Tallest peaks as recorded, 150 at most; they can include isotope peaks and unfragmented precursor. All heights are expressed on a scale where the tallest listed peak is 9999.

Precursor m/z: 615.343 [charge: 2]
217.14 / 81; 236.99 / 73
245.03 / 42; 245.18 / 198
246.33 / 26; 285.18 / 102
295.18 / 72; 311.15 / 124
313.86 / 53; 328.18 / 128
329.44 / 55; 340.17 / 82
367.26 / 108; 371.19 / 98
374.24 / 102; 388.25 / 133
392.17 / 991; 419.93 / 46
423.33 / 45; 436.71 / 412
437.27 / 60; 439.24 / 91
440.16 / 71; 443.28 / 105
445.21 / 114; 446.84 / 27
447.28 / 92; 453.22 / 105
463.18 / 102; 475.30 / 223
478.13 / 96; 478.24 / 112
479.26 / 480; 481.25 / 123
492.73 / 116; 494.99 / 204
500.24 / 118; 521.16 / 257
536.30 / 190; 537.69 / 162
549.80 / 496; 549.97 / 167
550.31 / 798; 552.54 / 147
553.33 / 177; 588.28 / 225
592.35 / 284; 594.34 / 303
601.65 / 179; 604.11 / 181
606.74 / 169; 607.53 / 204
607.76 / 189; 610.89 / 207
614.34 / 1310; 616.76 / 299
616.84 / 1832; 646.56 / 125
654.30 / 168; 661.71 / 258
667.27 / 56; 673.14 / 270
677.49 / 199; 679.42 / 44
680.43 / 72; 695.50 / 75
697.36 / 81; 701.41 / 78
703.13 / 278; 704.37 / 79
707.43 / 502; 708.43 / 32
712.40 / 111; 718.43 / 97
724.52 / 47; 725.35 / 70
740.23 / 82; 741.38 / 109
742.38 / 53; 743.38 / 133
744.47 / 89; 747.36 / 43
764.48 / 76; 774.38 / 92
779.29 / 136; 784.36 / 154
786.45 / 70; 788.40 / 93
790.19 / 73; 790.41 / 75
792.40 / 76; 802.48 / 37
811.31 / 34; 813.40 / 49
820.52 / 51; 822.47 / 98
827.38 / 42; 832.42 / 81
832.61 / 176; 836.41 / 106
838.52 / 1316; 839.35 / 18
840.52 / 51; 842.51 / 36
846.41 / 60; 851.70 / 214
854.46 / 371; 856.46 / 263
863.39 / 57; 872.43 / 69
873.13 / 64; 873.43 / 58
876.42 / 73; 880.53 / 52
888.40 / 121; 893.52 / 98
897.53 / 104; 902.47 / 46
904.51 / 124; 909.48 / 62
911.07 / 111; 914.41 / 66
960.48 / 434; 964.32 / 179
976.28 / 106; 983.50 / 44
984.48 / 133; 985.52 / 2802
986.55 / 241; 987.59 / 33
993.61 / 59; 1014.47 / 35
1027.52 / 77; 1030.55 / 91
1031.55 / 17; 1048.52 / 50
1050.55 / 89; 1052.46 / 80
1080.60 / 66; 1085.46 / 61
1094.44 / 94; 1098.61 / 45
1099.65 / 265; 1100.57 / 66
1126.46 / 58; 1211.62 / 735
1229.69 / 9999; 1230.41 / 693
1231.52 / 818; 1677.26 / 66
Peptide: M[+15.9949]LMPVHFLLL
Assignment confidence: 85%
Other possibilities: MLM[+15.9949]PVHFLLL (prob. 5%)
Positional isomers that this scan does not fully resolve.
Modifications: oxidation on M1; Elemental formula: C59H96N12O12S2; Protein match: Urocortin-3 (UCN3, Q969E3); Position in protein: 1-10; Taxon: Homo sapiens; Residues the ladder does not order: M1-M3, P4-V5
Peak annotations, assuming the first: 1229.69 (parent), 985.52 (b8), 838.52 (y7), 392.17 (b3), 707.43 (PVHFLL internal), 549.80 (b9^2), 436.71 (b7^2), 594.34 (PVHFL internal), 588.28 (b5), 245.18 (y2), 374.24 (FLL internal), 697.36 (a6), 725.35 (b6), 872.43 (b7), 1080.60 (b9-18), 873.43 (b7 13C), 1098.61 (b9), 708.43 (PVHFLL internal 13C)

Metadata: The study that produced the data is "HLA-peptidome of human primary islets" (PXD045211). organism=Homo sapiens. Recorded for this sample: material: pancreatic islets; clinical group: non-diabetic donor; treatment: none (untreated); extract: HLA class I-bound peptides (W6/32 immunoprecipitation). Protease treatment was omitted before the peptides were measured. Spectra were acquired on timsTOF SCP.